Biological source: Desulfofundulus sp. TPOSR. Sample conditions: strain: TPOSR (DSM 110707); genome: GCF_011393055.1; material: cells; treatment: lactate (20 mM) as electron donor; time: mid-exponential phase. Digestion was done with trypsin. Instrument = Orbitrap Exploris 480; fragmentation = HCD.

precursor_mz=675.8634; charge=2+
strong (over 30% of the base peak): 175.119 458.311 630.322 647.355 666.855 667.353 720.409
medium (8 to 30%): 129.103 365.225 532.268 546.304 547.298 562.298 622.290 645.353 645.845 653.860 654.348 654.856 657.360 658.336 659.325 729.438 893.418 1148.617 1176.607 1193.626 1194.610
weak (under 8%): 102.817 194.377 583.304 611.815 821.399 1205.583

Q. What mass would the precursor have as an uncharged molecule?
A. The expression (m/z − 1.00728) × 2 evaluates to 1349.712 Da.

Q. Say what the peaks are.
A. 175.119 y1 +R, 458.311 y4 +AVL, 729.438 y6 +RD, 365.225 y6^2, 583.304 y10^2, 611.815 y11^2 +G, 622.290 b6, 893.418 b8 +RD, 532.268 b10^2 +AV, 1176.607 b11 +L, 1205.583 y11-NH3, 1148.617 a11, 666.855 prec-H2O^2, 667.353 prec-NH3^2

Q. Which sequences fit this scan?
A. KGGTYDRDAVLR (0.99)

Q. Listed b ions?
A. b6, b8, b10 and b11.

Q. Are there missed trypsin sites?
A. The peptide has 2, after K1 and R7.

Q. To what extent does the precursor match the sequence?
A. +5.2 ppm, based on a calculated m/z of 675.8599.

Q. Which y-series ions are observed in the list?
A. y1, y4, y6, y10 and y11.